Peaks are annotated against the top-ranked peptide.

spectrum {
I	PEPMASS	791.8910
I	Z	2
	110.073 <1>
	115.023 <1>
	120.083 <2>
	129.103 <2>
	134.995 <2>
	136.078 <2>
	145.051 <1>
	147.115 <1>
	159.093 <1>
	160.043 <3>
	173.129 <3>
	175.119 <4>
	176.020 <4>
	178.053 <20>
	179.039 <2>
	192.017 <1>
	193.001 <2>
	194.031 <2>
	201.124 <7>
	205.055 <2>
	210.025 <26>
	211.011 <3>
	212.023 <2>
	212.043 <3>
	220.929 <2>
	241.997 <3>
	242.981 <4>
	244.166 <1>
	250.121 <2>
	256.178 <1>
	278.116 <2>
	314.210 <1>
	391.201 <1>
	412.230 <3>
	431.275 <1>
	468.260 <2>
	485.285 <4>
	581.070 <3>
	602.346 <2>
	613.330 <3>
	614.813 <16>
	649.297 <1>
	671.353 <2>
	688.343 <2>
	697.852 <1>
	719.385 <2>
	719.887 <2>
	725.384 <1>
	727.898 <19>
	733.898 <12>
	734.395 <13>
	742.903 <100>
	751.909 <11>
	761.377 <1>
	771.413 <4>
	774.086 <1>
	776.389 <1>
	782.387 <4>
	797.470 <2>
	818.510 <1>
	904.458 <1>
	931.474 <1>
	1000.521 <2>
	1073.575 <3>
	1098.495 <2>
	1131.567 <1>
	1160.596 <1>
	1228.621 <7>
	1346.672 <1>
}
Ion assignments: immonium F at 120.083, y1 at 175.119, b2 at 256.178, b4-H3PO4 at 412.230, y4-NH3 at 468.260, y4 at 485.285, y5 at 613.330, b6-H3PO4 at 688.343, prec-H3PO4²⁺ at 742.903, y7 at 797.470, b9-H3PO4 at 1000.521, y9 at 1073.575, b9 at 1098.495, y10 at 1160.596
Assignment: RVS[Phospho]SFEALQPVNR
Est. probability: 0.75
Alternative assignments: RVSS[Phospho]FEALQPVNR, probability 0.25
The site of the modification is ambiguous.

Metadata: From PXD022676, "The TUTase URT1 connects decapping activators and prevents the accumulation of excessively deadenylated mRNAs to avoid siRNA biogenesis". Species: Nicotiana tabacum. The study asks which decay factors associate with the Arabidopsis uridyltransferase URT1 through its M1 motif. Myc-tagged, catalytically inactive URT1 (D491/3A) and its M1-motif mutant were transiently expressed in Nicotiana benthamiana leaves. After formaldehyde crosslinking the co-purifying proteins were compared by anti-myc immunoprecipitation and LC-MS/MS. Sample conditions: material: leaves; treatment: formaldehyde crosslinking; extract: anti-myc immunoprecipitation. The peptides were measured on Q Exactive.